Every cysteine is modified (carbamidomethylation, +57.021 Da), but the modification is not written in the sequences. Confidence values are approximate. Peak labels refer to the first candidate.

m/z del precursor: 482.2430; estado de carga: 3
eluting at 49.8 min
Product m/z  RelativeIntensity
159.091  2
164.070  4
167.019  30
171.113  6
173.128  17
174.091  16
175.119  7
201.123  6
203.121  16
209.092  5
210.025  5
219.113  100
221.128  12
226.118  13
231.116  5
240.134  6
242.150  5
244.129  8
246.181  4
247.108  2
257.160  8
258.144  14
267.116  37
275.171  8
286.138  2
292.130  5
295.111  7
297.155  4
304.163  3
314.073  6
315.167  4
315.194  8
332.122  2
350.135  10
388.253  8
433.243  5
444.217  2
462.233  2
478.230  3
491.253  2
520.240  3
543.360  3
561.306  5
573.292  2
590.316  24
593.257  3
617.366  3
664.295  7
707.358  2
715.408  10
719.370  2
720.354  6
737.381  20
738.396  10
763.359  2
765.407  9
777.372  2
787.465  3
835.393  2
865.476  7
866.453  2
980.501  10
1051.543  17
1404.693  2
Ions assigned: y2+ 275.171; y3+ 388.253; y5+ 590.316; y6+ 737.381; y7+ 865.476; y7++ 433.243; y8+ 980.501; y9+ 1051.543; b2+ 295.111; y2-H2O+ 257.160; y2-NH3+ 258.144; y5-NH3+ 573.292; y6-H2O+ 719.370; y6-NH3+ 720.354; a2+ 267.116; int(VAD) 286.138; int(ADK) 315.167; int(FSD-H2O) 332.122; int(FSD) 350.135; int(ADKF) 462.233; int(DKFS) 478.230
Best candidate: YMVADKFSDLQK (secure)
Error: +0.3 ppm
Backbone bonds with an ion: 8 of 11
Observed mass: 1443.707 Da

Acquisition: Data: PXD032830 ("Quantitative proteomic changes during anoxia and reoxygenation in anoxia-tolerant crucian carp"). The sample: organism: Carassius carassius. Proteins were proteolysed with trypsin. The mass spectrometer used for acquisition was Q Exactive.